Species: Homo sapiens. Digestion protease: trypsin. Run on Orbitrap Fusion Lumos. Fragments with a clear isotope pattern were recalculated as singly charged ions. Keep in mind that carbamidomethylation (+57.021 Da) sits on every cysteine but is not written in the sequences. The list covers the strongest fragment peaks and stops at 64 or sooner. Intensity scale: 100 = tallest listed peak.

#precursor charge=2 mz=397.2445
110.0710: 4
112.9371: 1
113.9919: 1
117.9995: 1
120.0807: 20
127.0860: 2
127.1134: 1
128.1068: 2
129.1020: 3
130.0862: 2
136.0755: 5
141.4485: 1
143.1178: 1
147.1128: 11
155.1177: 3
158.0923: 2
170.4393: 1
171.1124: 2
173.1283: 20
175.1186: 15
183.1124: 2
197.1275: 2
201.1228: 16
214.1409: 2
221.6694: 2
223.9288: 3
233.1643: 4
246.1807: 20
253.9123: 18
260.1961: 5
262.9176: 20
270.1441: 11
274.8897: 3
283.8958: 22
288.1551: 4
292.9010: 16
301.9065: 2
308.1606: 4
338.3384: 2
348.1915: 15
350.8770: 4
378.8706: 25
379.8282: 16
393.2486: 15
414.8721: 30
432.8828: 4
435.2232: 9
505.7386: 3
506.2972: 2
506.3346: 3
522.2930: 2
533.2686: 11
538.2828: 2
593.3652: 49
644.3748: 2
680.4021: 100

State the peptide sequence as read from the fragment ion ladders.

The neutral mass calculated from the precursor m/z 397.2445 and charge 2+ is 792.474 Da.

Reading the y ions from the C-terminus, with water plus a proton (19.018) as the start:
y1 147.1128: +128.0950 = K
y2 246.1807: +99.0679 = V
y3 393.2486: +147.0679 = F
y4 506.3346: +113.0860 = L/I
y5 593.3652: +87.0306 = S
y6 680.4021: +87.0369 = S
Beyond the last y ion, up to the whole peptide (MH+): 113.08 = L/I

b ions: N-terminus first, starting mass one proton (1.007):
b2 201.1228: +200.1155 = perhaps L/I + S, or T + V (order unknown)
b3 288.1551: +87.0323 = S

Peptide match LSSLFVK; calc. mass 792.475 Da. Caveat: nothing in these steps tells L from I.

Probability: 0.95
Fragment annotation: 147.1128 y1; 246.1807 y2; 393.2486 y3; 506.3346 y4; 593.3652 y5; 680.4021 y6; 201.1228 b2; 288.1551 b3; 129.1020 y1-H2O; 130.0862 y1-NH3; 183.1124 b2-H2O; 270.1441 b3-H2O; 173.1283 a2; 348.1915 internal SLF; 435.2232 internal SSLF; 120.0807 F immonium